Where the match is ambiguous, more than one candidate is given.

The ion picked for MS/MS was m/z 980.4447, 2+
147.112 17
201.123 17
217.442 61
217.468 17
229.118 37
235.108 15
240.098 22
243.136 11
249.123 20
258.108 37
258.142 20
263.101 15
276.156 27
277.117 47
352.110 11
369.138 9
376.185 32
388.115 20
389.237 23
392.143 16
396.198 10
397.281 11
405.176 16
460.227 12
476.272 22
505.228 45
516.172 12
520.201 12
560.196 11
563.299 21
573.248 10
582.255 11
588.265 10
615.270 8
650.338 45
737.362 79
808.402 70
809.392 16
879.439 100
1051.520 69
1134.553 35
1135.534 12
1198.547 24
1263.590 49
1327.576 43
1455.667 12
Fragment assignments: 147.112 (y1); 276.156 (y2); 389.237 (y3); 476.272 (y4); 563.299 (y5); 650.338 (y6); 737.362 (y7); 808.402 (y8); 879.439 (y9); 1051.520 (y11); 1198.547 (y12); 1455.667 (y14); 229.118 (b2); 376.185 (b3); 505.228 (b4); 258.142 (y2-H2O); 1134.553 (y12-CH4SO); 615.270 (b5-H2O); 201.123 (a2); 235.108 (internal DF-CO); 240.098 (internal EQ-H2O); 249.123 (internal FE-CO); 258.108 (internal EQ); 263.101 (internal DF); 277.117 (internal FE); 392.143 (internal DFE); 405.176 (internal FEQ); 520.201 (internal DFEQ)
Best match: LDFEQEM[Oxidation]ATAASSSSLEK
Match confidence: 99%
Next best: none
Molecular formula: C81H130N20O34S
Bond coverage: 14 of 17

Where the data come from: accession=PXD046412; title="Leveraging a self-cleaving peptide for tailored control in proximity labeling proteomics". The sample was prepared from Homo sapiens. Enzyme used for proteolysis: trypsin. The mass spectrometer was Q Exactive HF. Multiply charged fragments may be listed at their singly charged m/z, since the data were charge-deconvoluted.